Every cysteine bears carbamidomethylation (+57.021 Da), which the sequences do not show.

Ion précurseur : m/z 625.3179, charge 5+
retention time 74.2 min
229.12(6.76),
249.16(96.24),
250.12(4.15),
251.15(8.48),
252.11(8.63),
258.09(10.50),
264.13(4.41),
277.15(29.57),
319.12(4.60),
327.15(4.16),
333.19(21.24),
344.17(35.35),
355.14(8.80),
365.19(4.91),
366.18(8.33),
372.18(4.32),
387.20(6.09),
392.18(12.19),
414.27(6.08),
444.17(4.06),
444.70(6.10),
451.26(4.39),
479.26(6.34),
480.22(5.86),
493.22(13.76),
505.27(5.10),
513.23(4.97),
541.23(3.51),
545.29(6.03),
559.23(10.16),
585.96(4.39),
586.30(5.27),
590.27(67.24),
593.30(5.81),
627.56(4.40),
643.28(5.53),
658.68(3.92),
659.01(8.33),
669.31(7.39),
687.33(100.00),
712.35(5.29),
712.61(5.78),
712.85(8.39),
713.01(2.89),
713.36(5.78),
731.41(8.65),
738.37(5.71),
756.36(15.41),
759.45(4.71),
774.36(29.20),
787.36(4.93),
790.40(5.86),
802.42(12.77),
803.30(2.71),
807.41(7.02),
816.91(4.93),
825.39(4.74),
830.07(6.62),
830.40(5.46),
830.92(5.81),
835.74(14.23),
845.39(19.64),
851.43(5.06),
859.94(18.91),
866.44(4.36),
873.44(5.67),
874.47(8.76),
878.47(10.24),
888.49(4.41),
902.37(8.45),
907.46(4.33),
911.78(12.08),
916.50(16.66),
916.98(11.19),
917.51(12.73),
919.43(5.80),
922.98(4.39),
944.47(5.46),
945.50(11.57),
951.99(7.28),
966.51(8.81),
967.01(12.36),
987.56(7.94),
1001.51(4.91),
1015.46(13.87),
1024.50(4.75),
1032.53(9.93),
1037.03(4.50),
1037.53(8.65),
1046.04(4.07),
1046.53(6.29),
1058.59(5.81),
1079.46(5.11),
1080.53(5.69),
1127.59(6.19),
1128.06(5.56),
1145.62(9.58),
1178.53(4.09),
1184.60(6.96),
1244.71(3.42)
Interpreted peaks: y2 at 333.19; y3 at 493.22; y4 at 590.27; y5 at 687.33; y5^2 at 344.17; y6 at 774.36; y7 at 845.39; y8 at 944.47; y12^2 at 738.37; y13^2 at 802.42; y14^2 at 859.94; y17^2 at 1046.04; y19^2 at 1184.60; y20^3 at 835.74; y21^3 at 873.44; y22^3 at 911.78; b2 at 277.15; b4 at 505.27; y15-18^2 at 907.46; y17-18^2 at 1037.03; b7-18 at 851.43; a2 at 249.16; LD internal at 229.12; IH internal at 251.15; HN internal at 252.11; PC internal at 258.09; PPC internal at 355.14; IHN internal at 365.19; DIH internal at 366.18; YLD internal at 392.18; PCW internal at 444.17; LDIH internal at 479.26; DIHN internal at 480.22; y17-18^2 iso1 at 1037.53
Shortlist: {"LYLDIHNYCVLDKLRDFVASPPCWK": "very high, 99%"}
Calculated mass: 3121.5518 Da
Precursor mass error: +0.4 ppm
Matched intensity: 58%
Bonds covered: 16 of 24
Protein: Cytokine-like protein 1 (CYTL1, Q9NRR1)
Residues: 61-85
Species: Homo sapiens
Residues whose order the peaks leave open: L1-Y2, N7-Y8, C9-L11, L14-F17, W24-K25

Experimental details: organism=Homo sapiens. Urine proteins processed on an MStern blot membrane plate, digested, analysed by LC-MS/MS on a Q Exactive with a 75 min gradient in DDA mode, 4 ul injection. Sample conditions: material: urine; method: MStern blot, Q Exactive, 75 min gradient, DDA. Proteolysis: trypsin. The fragmentation method was HCD.